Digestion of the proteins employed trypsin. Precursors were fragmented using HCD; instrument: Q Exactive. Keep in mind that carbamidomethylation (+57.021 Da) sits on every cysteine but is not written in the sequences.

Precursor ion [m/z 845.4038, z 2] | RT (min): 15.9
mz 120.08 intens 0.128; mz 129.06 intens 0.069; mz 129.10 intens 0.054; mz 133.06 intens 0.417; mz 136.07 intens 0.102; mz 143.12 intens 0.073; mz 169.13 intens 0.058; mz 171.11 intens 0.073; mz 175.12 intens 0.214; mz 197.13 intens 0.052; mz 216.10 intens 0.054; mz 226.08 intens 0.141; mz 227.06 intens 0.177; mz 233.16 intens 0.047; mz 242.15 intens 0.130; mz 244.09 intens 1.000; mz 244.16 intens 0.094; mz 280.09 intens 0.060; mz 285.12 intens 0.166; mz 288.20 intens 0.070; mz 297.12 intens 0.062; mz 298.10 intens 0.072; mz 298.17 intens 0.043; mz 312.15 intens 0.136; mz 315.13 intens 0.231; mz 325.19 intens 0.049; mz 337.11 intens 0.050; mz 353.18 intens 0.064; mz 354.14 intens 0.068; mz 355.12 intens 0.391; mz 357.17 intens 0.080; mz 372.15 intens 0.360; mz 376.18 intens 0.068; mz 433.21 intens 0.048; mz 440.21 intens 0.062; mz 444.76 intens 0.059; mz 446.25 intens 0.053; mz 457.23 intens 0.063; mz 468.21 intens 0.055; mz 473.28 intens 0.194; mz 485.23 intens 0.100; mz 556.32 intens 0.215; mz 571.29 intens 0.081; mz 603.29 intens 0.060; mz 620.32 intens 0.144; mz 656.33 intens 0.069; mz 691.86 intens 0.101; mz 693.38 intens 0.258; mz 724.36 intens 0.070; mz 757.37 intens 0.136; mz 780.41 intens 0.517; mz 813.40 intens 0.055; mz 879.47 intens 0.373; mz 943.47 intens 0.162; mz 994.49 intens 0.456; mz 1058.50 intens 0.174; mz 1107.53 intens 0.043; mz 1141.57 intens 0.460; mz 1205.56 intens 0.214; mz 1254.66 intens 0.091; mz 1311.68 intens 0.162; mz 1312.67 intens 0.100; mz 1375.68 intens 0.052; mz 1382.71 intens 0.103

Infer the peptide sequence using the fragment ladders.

Precursor: m/z 845.4038; charge: 2+; neutral mass: 1688.793 Da.

Take water plus a proton (19.018) as the start and read the y series from the C-terminus:
y1 175.12: +156.10 = R
y2 288.20: +113.08 = L/I
y4 473.28: +185.08 = a gap consistent with A + N, or G + Q
y5 620.32: +147.04 = M(+15.99)
y6 757.37: +137.05 = H
y8 943.47: +186.10 = a gap consistent with S + V
y9 1058.50: +115.03 = D
y10 1205.56: +147.06 = F
y12 1375.68: +170.12 = a gap consistent with A + V, or G + L/I
Interval from the last y ion to the full peptide (MH+): 314.12 = a gap consistent with Q + W

b series, reading in from the N-terminus, initial value a proton (1.007):
b2 244.09: +243.08 = a gap consistent with D + Q, or E + N, or G + W
b3 315.13: +71.04 = A
b4 372.15: +57.02 = G
b5 485.23: +113.08 = L/I

That gives [243.08 Da]AGLFD[186.10 Da]HM(ox)[185.08 Da]LR; these steps do not settle the rest. I and L are not distinguished.

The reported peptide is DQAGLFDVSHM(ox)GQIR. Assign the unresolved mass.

DQ accounts for the 243.08 gap (calc. 243.086).
VS accounts for the 186.10 gap (calc. 186.100).
GQ accounts for the 185.08 gap (calc. 185.080).
Its calculated mass is 1688.794 Da, and the precursor gives 1688.793.

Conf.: near certain
Explained peaks:
244.09,b2
780.41,y7-64
1141.57,y10-64
994.49,y9-64
355.12,b4-17
879.47,y8-64
372.15,b4
693.38,y6-64
315.13,b3
556.32,y5-64
175.12,y1
1205.56,y10
473.28,y4
227.06,b2-17
1058.50,y9
943.47,y8
620.32,y5
226.08,b2-18
757.37,y6
242.15,internal QI
120.08,immonium F
1382.71,y13-64
485.23,b5
571.29,y10-64^2+
171.11,internal GL
143.12,internal GL-28
298.10,b3-17
288.20,y2
129.06,internal AG
376.18,internal LFD
354.14,b4-18
297.12,b3-18
603.29,y10^2+
813.40,precursor-64^2+
468.21,b5-17
216.10,a2
1375.68,y12
433.21,internal GLFD